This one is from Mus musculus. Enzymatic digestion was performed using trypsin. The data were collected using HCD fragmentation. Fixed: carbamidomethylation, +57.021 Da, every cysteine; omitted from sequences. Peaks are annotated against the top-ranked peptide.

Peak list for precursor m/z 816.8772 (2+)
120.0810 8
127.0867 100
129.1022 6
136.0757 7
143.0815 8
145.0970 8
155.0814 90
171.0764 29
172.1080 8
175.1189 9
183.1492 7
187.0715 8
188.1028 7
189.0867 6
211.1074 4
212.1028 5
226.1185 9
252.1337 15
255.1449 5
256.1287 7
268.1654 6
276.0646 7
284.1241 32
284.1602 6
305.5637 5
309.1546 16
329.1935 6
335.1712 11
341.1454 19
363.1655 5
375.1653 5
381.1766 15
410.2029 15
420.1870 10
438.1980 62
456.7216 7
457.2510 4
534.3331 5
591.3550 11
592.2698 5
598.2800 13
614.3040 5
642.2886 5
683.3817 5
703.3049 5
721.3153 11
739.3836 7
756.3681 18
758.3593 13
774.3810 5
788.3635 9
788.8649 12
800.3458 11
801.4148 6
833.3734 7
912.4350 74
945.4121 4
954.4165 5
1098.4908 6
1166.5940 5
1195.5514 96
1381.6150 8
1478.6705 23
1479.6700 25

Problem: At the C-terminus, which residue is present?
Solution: Arginine, i.e. R.

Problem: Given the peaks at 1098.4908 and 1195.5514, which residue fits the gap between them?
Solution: The gap comes to 97.0606. The residue that fits is proline (P), residue mass 97.0528.

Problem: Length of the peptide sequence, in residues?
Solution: 18 residues in total.

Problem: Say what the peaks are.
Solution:
m/z 175.12: y1 +R
m/z 329.19: y3 +GP
m/z 614.30: y6 +GPM
m/z 758.36: y8 +GS
m/z 912.44: y10 +PG
m/z 456.72: y10++
m/z 1098.49: y12 +GE
m/z 1195.55: y13 +P
m/z 598.28: y13++
m/z 1381.62: y15 +GE
m/z 1478.67: y16 +P
m/z 788.36: y17++ +P
m/z 155.08: b2 +GP
m/z 252.13: b3 +P
m/z 309.15: b4 +G
m/z 438.20: b5 +E
m/z 592.27: b7 +PG
m/z 721.32: b8 +E
m/z 255.14: y2-NH3
m/z 420.19: b5-H2O
m/z 703.30: b8-H2O
m/z 127.09: a2
m/z 410.20: a5
m/z 187.07: int. GE
m/z 212.10: int. PGG
m/z 284.12: int. PGE
m/z 341.15: int. GEPG
m/z 381.18: int. PPGE
m/z 788.86: y17++ M+1
m/z 1479.67: y16 M+1

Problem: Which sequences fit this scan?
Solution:
1. GPPGEPGEPGGSGPMGPR (99%)

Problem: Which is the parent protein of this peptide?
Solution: Collagen alpha-1(I) chain (Col1a1, P11087), residues 192 to 209 (shared; other genes: 1).

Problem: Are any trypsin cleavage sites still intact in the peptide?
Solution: No missed sites.